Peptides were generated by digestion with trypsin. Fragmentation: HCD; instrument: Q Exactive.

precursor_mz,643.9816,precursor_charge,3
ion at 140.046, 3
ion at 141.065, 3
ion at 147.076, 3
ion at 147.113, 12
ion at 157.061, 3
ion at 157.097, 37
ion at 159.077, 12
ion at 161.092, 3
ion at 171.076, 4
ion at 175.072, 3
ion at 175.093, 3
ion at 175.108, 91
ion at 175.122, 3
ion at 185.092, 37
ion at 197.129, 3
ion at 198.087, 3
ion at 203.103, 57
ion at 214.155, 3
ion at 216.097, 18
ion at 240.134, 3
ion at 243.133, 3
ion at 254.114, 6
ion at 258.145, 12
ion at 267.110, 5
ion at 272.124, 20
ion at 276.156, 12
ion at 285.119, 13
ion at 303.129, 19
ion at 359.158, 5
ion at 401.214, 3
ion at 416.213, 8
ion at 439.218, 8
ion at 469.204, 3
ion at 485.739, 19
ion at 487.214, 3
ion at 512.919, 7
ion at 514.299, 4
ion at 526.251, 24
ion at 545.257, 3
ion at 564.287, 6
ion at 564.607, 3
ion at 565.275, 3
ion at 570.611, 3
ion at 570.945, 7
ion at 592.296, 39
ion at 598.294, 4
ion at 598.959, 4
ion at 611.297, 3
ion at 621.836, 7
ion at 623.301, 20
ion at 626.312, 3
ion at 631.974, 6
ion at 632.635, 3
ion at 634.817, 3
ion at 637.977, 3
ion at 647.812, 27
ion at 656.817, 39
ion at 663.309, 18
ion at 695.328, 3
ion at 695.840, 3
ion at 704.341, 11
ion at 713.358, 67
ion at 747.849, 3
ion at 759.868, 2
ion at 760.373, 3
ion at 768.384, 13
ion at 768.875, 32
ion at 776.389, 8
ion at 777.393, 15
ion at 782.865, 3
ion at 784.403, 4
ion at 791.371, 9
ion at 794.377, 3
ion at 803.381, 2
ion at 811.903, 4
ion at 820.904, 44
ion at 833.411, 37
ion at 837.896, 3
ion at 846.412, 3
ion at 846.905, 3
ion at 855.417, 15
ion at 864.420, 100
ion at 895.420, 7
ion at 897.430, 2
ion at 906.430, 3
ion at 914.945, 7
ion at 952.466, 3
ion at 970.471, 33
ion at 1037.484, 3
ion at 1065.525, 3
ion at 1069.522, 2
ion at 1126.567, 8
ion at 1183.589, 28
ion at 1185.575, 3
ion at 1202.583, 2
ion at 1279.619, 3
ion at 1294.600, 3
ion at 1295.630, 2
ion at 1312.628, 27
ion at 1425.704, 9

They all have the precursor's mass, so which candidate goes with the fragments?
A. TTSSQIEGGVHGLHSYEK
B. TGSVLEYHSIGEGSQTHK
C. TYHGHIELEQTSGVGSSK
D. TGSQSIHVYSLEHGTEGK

A, which is TTSSQIEGGVHGLHSYEK. In terms of matched b and y ions, the counts are 21 for A, 3 for B, 5 for C and 3 for D.

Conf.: very high
Identified fragments:
147.08 → internal SS-CO
147.11 → y1
157.06 → internal SS-H2O
157.10 → internal GV
175.07 → internal SS
175.11 → a2
185.09 → b2-H2O
198.09 → internal SQ-H2O
203.10 → b2
216.10 → internal SQ
243.13 → internal IE
258.15 → y2-H2O
272.12 → b3-H2O
276.16 → y2
285.12 → internal SSQ-H2O
303.13 → internal SSQ
359.16 → b4-H2O
416.21 → internal SSQI
439.22 → y3
485.74 → y8(2+)
487.21 → b5-H2O
526.25 → y4
592.30 → y11(2+)
637.98 → parent-H2O(3+)
647.81 → y12-H2O(2+)
656.82 → y12(2+)
663.31 → y5
713.36 → y13(2+)
768.38 → y14-H2O(2+)
768.88 → y14-NH3(2+)
776.39 → y6
777.39 → y14(2+)
811.90 → y15-H2O(2+)
820.90 → y15(2+)
833.41 → y7
855.42 → y16-H2O(2+)
864.42 → y16(2+)
906.43 → y17-NH3(2+)
914.95 → y17(2+)
952.47 → y8-H2O
970.47 → y8
1126.57 → y10
1183.59 → y11
1312.63 → y12
1425.70 → y13